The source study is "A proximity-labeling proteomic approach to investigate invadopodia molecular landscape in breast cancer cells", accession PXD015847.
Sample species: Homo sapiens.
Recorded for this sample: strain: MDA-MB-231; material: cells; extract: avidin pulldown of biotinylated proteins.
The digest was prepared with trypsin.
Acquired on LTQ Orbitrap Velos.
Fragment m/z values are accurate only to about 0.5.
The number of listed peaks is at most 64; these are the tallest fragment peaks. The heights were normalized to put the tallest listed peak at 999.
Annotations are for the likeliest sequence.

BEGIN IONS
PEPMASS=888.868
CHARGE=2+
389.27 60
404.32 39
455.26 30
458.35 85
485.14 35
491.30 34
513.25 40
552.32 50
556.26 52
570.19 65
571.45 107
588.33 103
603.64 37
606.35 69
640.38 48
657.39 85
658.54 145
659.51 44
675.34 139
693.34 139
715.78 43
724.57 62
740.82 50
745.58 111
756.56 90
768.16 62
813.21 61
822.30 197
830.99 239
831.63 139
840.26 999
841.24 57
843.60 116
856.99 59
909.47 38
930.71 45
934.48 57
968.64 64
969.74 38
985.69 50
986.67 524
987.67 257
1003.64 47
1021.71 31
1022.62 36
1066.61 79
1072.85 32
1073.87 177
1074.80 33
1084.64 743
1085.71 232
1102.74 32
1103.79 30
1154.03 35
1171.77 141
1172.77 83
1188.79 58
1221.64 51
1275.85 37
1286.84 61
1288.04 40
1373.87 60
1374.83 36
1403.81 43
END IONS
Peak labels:
| m/z | ion |
|---|---|
| 756.56 | y6 |
| 843.60 | y7 +S |
| 930.71 | y8 +S |
| 987.67 | y9 +G |
| 1084.64 | y10 +P |
| 1171.77 | y11 +S |
| 1286.84 | y12 +D |
| 1373.87 | y13 +S |
| 404.32 | b5 |
| 491.30 | b6 +S |
| 606.35 | b7 +D |
| 693.34 | b8 +S |
| 934.48 | b11 +PGS |
| 1221.64 | b14 +SSL |
| 458.35 | y4-H3PO4 |
| 571.45 | y5-H3PO4 |
| 658.54 | y6-H3PO4 |
| 745.58 | y7-H3PO4 |
| 986.67 | y10-H3PO4 |
| 1066.61 | y10-H2O |
| 1073.87 | y11-H3PO4 |
| 1188.79 | y12-H3PO4 |
| 1275.85 | y13-H3PO4 |
| 724.57 | y15-H3PO4(2+) |
| 768.16 | y16-H3PO4(2+) |
| 588.33 | b7-H2O |
| 675.34 | b8-H2O |
| 1003.64 | b12-H2O |
| 1403.81 | b16-H3PO4 |
| 840.26 | p-H3PO4(2+) |
| 659.51 | y6-H3PO4 isotope |
| 1074.80 | y11-H3PO4 isotope |
| 1085.71 | y10 isotope |
| 1172.77 | y11 isotope |
| 1374.83 | y13 isotope |
Potential peptides:
#1 GSSGDSDSPGSSSLS[Phospho]LTR - 0.80
#2 GSSGDSDSPGSSSLSLT[Phospho]R - 0.15
These differ only in where the modification sits.
From protein: SH3 and PX domain-containing protein 2A (SH3PXD2A, Q5TCZ1); Taxon: Homo sapiens; Observed mass: 1775.721 Da